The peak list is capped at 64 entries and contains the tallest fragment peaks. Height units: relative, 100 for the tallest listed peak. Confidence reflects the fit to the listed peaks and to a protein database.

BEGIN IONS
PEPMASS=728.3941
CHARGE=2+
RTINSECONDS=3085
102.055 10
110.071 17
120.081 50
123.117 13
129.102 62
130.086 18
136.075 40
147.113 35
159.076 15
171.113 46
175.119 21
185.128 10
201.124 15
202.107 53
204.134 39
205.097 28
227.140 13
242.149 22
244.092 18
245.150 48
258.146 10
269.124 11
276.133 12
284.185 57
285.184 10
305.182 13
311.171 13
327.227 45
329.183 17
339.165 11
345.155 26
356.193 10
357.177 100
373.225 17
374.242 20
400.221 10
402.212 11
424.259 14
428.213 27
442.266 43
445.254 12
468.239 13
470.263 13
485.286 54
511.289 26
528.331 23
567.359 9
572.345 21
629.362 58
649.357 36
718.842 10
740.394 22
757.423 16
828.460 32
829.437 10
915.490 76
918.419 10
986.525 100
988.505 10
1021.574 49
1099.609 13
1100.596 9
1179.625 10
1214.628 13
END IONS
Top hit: LGAN[Deamidated]IASAQGPTGLGK
Estimated probability: 99%
Not ruled out: n/a
PTMs: deamidation on N4 | Calculated monoisotopic mass: 1454.7729 Da | Bond coverage: 12 of 15 | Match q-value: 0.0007 | Source protein: Photosystem II CP43 reaction center protein (psbC, D1J6Z5) | Neutral mass: 1454.774 Da
Fragment ions: y1-H2O+ 129.102; y1-NH3+ 130.086; y1+ 147.113; b2+ 171.113; y2+ 204.134; b3+ 242.149; internal GAN[Deamidated] 244.092; a4+ 329.183; b4-H2O+ 339.165; b4+ 357.177; y4+ 374.242; a5+ 442.266; b5+ 470.263; y6+ 572.345; y7+ 629.362; y8-NH3+ 740.394; y8+ 757.423; y9+ 828.460; y10+ 915.490; y11+ 986.525; y12+ 1099.609; y13+ 1214.628

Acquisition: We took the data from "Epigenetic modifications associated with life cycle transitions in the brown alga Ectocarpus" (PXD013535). Taxon: Ectocarpus siliculosus. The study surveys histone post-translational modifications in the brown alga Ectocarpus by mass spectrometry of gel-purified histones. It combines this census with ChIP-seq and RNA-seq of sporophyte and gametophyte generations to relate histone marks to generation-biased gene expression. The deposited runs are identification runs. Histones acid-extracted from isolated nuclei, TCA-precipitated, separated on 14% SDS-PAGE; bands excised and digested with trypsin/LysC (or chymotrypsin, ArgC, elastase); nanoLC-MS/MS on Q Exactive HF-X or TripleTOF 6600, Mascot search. Sample conditions: strain: Ec32; material: histones from isolated nuclei; extract: acid-extracted histones, SDS-PAGE gel band, protease digest. The peptides come from proteins digested with trypsin. Spectra from Q Exactive HF-X, fragmentation method HCD.